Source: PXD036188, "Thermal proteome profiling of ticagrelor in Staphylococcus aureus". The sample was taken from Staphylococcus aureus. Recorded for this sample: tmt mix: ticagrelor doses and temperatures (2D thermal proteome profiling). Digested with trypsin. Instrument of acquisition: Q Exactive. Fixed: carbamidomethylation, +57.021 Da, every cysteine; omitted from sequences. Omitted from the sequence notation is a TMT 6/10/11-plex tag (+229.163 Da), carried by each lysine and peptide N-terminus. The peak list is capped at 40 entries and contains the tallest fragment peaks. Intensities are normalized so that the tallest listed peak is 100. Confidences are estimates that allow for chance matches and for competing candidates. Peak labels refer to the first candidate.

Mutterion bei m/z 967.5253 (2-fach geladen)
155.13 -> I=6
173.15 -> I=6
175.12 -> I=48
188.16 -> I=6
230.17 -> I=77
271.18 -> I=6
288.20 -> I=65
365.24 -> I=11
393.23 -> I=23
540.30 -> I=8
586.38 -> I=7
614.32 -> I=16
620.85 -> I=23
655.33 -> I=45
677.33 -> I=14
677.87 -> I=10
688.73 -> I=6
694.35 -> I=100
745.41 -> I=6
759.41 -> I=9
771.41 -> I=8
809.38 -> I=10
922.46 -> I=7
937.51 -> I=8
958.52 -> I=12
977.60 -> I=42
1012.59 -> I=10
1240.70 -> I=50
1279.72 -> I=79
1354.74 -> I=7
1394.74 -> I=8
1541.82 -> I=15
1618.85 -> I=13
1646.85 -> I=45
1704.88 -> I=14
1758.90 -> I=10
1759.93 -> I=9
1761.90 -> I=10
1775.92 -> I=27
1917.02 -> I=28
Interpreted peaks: {"y_1": 175.12, "y_2": 288.20, "y_5": 694.35, "y_6": 809.38, "y_7": 922.46, "y_8": 1279.72, "y_9": 1394.74, "y_10": 1541.82, "y_10++": 771.41, "b_1": 393.23, "b_2": 540.30, "b_3": 655.33, "b_4": 1012.59, "b_6": 1240.70, "b_6++": 620.85, "b_7": 1354.74, "b_7++": 677.87, "b_8++": 759.41, "b_9": 1646.85, "b_10": 1759.93, "y_2-NH3": 271.18, "y_5-NH3": 677.33, "a_1": 365.24, "a_9": 1618.85, "prec-H2O++": 958.52, "int. DKI": 586.38, "intact tag": 230.17}
Ranking:
  YFDKIDNYEIR (0.99)
Modifications: only the fixed ones
Formula: C84[13C]8H138N18[15N]2O25
Monoisotopic mass: 1933.0351 Da
Error: +0.5 ppm
Cleavages seen: 10 of 10
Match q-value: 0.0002
Observed mass: 1933.036 Da
Residues the ladder does not order: none